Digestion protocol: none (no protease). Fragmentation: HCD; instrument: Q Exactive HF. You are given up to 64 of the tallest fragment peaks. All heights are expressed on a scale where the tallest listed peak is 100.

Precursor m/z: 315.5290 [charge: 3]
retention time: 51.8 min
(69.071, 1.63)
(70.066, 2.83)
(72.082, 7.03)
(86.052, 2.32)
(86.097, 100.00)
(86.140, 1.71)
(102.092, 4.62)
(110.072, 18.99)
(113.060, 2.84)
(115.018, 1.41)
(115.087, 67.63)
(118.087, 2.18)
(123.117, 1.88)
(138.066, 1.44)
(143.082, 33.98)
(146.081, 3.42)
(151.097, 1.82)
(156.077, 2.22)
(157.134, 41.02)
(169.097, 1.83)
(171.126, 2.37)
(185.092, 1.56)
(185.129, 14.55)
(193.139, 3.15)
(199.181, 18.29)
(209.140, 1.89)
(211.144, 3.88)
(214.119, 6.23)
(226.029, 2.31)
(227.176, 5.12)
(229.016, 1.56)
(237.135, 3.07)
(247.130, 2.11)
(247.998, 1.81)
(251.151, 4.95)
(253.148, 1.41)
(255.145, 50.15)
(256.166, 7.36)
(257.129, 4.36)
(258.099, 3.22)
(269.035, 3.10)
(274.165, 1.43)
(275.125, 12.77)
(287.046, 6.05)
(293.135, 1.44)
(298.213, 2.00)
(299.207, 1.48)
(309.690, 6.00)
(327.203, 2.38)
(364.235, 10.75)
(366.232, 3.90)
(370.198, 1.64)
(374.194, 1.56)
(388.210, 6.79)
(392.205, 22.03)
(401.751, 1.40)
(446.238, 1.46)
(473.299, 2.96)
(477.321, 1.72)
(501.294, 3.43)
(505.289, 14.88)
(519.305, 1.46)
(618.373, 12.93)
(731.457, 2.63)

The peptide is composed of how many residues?
A total of 9 residues.

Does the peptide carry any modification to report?
The answer is no.

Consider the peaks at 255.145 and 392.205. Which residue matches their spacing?
The gap equals 137.060 and corresponds to histidine (H), which has a residue mass of 137.059.

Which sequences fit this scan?
AAALIIHHV [almost certain, 99%]

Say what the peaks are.
86.097 Imm-L/I | 115.087 a2 | 255.145 y2 | 157.134 AL-CO internal | 143.082 b2 | 392.205 y3 | 110.072 Imm-H | 199.181 LI-CO internal | 505.289 y4 | 185.129 AL internal | 618.373 y5 | 275.125 HH internal | 364.235 IIH internal | 256.166 AAL internal | 72.082 Imm-V | 388.210 IHH internal | 214.119 b3 | 309.690 y5++ | 227.176 LI internal | 251.151 IH internal | 366.232 y6++ | 501.294 IIHH internal | 237.135 y2-H2O | 731.457 y6 | 327.203 b4 | 118.087 y1 | 247.130 HH-CO internal | 298.213 ALI internal | 477.321 LIIH internal | 374.194 y3-H2O | 299.207 a4 | 253.148 y4++ | 401.751 y7++